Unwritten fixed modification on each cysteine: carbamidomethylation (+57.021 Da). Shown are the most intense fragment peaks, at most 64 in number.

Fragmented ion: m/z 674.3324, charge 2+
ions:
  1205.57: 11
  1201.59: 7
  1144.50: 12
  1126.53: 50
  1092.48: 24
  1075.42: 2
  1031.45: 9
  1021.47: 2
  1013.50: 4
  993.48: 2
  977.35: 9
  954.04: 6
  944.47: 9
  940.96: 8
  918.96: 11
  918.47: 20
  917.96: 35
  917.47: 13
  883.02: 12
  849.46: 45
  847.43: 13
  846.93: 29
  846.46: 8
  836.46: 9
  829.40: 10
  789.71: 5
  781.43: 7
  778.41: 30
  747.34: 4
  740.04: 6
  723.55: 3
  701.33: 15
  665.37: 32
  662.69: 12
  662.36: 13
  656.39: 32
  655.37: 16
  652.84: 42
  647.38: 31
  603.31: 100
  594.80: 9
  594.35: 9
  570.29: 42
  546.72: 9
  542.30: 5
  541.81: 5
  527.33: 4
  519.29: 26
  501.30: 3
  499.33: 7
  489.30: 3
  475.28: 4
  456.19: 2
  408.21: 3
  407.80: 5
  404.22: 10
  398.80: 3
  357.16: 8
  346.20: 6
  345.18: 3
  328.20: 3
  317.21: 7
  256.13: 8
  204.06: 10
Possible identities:
- (carb)-VLDQAMQDSIGK - probable, 90%
PTMs: carbamylation on the N-terminus | Elemental formula: C55H94N16O21S | Precursor mass error: +0.2 ppm | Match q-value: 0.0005 | Order not fixed by the main ion series: none
Assigned peaks:
y11++: 603.31
b10-H2O+: 1126.53
y8+: 849.46
b5+: 570.29
parent-H2O++: 665.37
y6+: 647.38
y7+: 778.41
y5+: 519.29
y10+: 1092.48
b6+: 701.33
b10+: 1144.50
y11+: 1205.57
y4+: 404.22
y2+: 204.06
b7+: 829.40
b8+: 944.47
y10++: 546.72
y11-H2O++: 594.35
y9+: 977.35
b9+: 1031.45
b2+: 256.13
y3+: 317.21
b4+: 499.33
b11+: 1201.59
a5+: 542.30
b9-H2O+: 1013.50
y5-H2O+: 501.30
y9++: 489.30
y10-NH3+: 1075.42

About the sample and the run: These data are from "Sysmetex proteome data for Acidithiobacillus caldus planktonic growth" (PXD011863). The sample under study is from Acidithiobacillus caldus. Conditions of this sample: material: planktonic cells. Protease for the digest: trypsin. Instrument for these spectra: LTQ Orbitrap Elite. Fragment masses are of low resolution, good to about 0.5 m/z.